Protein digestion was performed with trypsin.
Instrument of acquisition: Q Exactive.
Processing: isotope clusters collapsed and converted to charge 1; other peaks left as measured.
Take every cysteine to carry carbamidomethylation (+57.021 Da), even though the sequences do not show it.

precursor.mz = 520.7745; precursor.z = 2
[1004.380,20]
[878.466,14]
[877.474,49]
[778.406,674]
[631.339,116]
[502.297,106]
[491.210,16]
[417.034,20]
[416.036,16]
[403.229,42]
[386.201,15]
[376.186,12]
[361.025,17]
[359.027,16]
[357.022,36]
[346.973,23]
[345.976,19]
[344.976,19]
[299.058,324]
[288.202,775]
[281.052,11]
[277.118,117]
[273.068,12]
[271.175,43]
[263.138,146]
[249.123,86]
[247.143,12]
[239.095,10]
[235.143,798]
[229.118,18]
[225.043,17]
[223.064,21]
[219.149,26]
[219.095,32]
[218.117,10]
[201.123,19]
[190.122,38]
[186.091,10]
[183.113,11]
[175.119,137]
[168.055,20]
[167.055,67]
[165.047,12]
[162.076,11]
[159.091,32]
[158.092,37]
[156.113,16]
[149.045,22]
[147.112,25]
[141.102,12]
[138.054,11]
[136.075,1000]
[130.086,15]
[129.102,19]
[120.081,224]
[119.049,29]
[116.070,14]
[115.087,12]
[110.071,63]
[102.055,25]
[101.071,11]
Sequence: YVFEVDIR (99%)
Molecular formula: C49H73N11O14
Theoretical neutral mass: 1039.5338 Da
Error: +0.6 ppm
Cleavages seen: 7 of 7
Neutral mass: 1039.534 Da
Explained peaks:
m/z 102.055: Imm-E
m/z 120.081: Imm-F
m/z 136.075: Imm-Y
m/z 158.092: y1-NH3
m/z 175.119: y1
m/z 201.123: int(EV-CO)
m/z 219.149: int(VF-CO)
m/z 229.118: int(EV)
m/z 235.143: a2
m/z 247.143: int(VF)
m/z 249.123: int(FE-CO)
m/z 263.138: b2
m/z 271.175: y2-NH3
m/z 277.118: int(FE)
m/z 288.202: y2
m/z 376.186: int(VFE)
m/z 386.201: y3-NH3
m/z 403.229: y3
m/z 491.210: int(FEVD)
m/z 502.297: y4
m/z 631.339: y5
m/z 778.406: y6
m/z 877.474: y7